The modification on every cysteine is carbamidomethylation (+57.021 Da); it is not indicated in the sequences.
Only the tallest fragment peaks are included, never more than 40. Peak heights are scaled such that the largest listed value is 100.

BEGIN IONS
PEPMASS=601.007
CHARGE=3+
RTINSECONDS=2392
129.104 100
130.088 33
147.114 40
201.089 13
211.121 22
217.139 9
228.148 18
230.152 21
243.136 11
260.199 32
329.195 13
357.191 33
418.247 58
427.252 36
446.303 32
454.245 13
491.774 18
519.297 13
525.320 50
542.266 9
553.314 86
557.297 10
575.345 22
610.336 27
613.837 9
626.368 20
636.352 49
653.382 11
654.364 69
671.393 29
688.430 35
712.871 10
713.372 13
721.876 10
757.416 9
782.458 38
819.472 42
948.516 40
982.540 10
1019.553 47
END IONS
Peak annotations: 129.10 [y1-H2O], 553.31 [b5], 654.36 [b6], 418.25 [b8-H2O^2+], 525.32 [a5], 636.35 [b6-H2O], 1019.55 [y9], 819.47 [y7], 948.52 [y8], 147.11 [y1], 782.46 [b7], 427.25 [b8^2+], 688.43 [y6], 130.09 [y1-NH3], 357.19 [b3], 260.20 [y2], 446.30 [y4], 575.35 [y5], 211.12 [b2-NH3], 230.15 [internal-TK], 626.37 [a6], 491.77 [b9^2+], 228.15 [b2], 713.37 [b13-H2O^2+ isotope], 454.25 [b4], 201.09 [internal-AE], 329.20 [a3], 243.14 [internal-LE], 721.88 [b13^2+], 712.87 [b13-H2O^2+], 982.54 [b9], 557.30 [b10^2+], 613.84 [b11^2+]
Peptide: AREPVTKAEMLESVIK
Estimated probability: 90%
Formula: C78H137N21O25S | Calculated mass: 1799.9815 Da | Matched intensity: 91% | Cleavages seen: 14 of 15 | Observed mass: 1799.999 Da | Order taken from the database: A1-R2

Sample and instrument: Sample species: Homo sapiens. Protease used: trypsin. Precursor fragmentation: HCD.